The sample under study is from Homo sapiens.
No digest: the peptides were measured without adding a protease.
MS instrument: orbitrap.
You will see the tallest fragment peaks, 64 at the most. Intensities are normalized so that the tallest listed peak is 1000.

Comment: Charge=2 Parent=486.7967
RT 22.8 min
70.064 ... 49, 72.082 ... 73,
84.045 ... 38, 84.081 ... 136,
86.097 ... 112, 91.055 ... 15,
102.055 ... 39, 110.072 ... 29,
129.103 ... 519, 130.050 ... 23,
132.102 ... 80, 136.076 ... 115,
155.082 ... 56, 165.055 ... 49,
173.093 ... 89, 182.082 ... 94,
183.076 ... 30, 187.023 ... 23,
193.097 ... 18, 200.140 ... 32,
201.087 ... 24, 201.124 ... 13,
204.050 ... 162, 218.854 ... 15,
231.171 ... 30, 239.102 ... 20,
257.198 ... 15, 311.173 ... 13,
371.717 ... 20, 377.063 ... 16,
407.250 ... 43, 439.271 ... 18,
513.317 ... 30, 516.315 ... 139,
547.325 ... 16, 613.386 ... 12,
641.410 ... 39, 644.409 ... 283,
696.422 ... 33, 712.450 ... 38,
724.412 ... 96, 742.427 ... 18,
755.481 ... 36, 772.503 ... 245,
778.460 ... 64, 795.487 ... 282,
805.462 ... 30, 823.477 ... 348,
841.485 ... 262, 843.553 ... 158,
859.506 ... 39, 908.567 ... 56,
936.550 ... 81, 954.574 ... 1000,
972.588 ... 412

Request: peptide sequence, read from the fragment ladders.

Precursor m/z = 486.7967, charge = 2+, neutral mass = 971.579 Da.

y ions, from the C-terminus, starting at water plus a proton (19.018):
y1 132.102: +113.084 = L/I
y2 231.171: +99.069 = V
y4 516.315: +285.144 = a mass that would fit E + R, or V + W
y5 644.409: +128.094 = K
y6 772.503: +128.094 = K
y7 843.553: +71.050 = A
Last y ion to MH+: 129.03 = E

b series (read from the N-terminus; start 1.007, a proton):
b2 201.087: +200.080 = a mass that would fit A + E, or C + P
b 613.386: +412.299 = a stretch of undetermined residues
b 742.427: +129.041 = E
b 841.485: +99.058 = V
From the final b ion to the whole peptide (MH+ minus water): 113.09 = L/I

The complement of y 516.315 lies 156.11 from b 613.386: R

Answer: the peptide is EAKKREVL, with calculated mass 971.576 Da. The masses do not tell L from I, so that choice is not read from the ladders.

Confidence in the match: secure, 99%
Fragment ions:
- Imm-V, 72.08
- Imm-E-H2O, 84.05
- Imm-K-NH3, 84.08
- Imm-L/I, 86.10
- a1, 102.06
- y1, 132.10
- a2, 173.09
- b2-H2O, 183.08
- b2, 201.09
- y2, 231.17
- b3-H2O, 311.17
- b6++, 371.72
- b4-H2O, 439.27
- int(KREV), 513.32
- y4, 516.32
- b5, 613.39
- y5, 644.41
- b6-H2O, 724.41
- b6, 742.43
- y6-NH3, 755.48
- y6, 772.50
- b7-H2O, 823.48
- b7, 841.49
- y7, 843.55
- precursor, 972.59